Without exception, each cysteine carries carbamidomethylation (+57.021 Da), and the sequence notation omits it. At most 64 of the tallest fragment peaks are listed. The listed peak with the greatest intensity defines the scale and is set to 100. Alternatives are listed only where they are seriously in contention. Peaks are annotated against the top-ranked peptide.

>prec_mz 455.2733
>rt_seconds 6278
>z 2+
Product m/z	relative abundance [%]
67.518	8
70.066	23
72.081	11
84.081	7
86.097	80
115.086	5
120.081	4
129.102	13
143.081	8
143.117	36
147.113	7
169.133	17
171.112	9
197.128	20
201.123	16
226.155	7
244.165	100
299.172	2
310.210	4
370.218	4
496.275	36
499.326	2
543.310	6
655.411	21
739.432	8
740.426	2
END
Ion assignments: 147.113 (y(1) +K); 244.165 (y(2) +P); 543.310 (y(5) +LAD); 739.432 (y(7) +PV); 370.218 (y(7) 2+); 171.112 (b(2) +GI); 129.102 (y(1)-H2O); 226.155 (y(2)-H2O); 143.117 (a(2)); 169.133 (internal PV-CO); 197.128 (internal PV); 310.210 (internal IPV); 496.275 (internal PVLAD); 70.066 (Imm-P); 72.081 (Imm-V); 84.081 (Imm-K-NH3); 86.097 (Imm-L/I)
Shortlist:
1. GIPVLADPK | 99%
Calculated mass: 908.5331 Da
Precursor mass error: -1.2 ppm
Share of listed intensity explained: 85%
Bonds covered: 4 of 8
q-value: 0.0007
Measured neutral mass: 908.532 Da

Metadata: The sample was obtained from Pseudomonas putida KT2440. The digest was prepared with trypsin. The experiment used LTQ Orbitrap XL as its mass spectrometer.